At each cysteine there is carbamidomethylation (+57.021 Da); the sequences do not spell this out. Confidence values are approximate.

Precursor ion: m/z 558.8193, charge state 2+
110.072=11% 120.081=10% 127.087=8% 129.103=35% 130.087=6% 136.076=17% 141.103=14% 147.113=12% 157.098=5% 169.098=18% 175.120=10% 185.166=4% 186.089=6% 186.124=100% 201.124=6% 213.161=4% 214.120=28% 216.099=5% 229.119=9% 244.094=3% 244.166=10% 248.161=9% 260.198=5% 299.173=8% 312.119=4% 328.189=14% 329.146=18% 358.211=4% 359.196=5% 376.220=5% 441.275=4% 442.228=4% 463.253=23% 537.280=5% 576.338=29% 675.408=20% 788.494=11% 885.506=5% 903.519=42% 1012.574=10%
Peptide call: NVDLVLSQTK, 99%
Modified residues: none
Molecular formula: C48H85N13O17
Theoretical neutral mass: 1115.6186 Da
Precursor error: +4.8 ppm
Matched intensity: 74%
Cleavages seen: 8 of 9
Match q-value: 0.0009
Source protein: Laminin subunit beta-3 (LAMB3, Q13751)
Position in protein: 944-953
Neutral mass: 1115.624 Da
Cleavage: one end was not made by the enzyme
Assignments:
y1-18: 129.103
y1-17: 130.087
y1: 147.113
internal LV-28: 185.166
a2: 186.124
internal LS: 201.124
internal LV: 213.161
b2: 214.120
internal SQ: 216.099
internal DL: 229.119
y2: 248.161
b3-17: 312.119
internal VDL: 328.189
b3: 329.146
y3-18: 358.211
y3-17: 359.196
y3: 376.220
internal DLVL: 441.275
b4: 442.228
y4: 463.253
y5: 576.338
y6: 675.408
y7: 788.494
y8-18: 885.506
y8: 903.519

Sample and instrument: The sample under study is from Homo sapiens. Sample details: material: integrin adhesion complexes from keratinocytes; time: 72 h culture; extract: DTBP-crosslinked integrin adhesion complex isolation, in-gel trypsin digestion. Proteolysis: trypsin. The measurements were made on Q Exactive HF.